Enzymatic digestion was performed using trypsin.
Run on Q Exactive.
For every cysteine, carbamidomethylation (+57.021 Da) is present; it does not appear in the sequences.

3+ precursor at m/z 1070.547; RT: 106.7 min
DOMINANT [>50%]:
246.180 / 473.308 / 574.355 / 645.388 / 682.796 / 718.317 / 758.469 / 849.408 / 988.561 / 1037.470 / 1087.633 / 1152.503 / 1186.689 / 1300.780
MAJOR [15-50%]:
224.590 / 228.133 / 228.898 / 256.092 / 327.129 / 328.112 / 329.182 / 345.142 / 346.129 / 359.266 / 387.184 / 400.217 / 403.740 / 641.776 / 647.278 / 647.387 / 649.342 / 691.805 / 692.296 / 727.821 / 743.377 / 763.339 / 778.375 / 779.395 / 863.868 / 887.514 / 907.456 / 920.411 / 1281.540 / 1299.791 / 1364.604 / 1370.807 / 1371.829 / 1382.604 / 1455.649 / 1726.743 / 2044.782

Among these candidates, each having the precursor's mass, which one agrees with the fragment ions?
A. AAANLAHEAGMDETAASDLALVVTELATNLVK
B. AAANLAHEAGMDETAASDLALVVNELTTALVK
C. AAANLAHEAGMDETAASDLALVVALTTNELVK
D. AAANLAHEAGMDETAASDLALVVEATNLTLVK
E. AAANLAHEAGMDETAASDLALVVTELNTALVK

A. Matched b and y ions stand at 23 for A, 18 for B, 18 for C, 18 for D and 21 for E.

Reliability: 0.99
Explained peaks:
y2 246.180
y3 359.266
y4 473.308
y5 574.355
y6 645.388
y7 758.469
y8 887.514
y9 988.561
y10 1087.633
y11 1186.689
y12 1299.791
y13 1370.807
b7 649.342
b8 778.375
b9 849.408
b11 1037.470
b12 1152.503
b13 1281.540
b14 1382.604
b14++ 691.805
b18 1726.743
b18++ 863.868
b19++ 920.411
b14-H2O 1364.604
b14-H2O++ 682.796
b15-H2O++ 718.317
internal NL 228.133
internal TNL 329.182
internal ASDL 387.184
internal LATN 400.217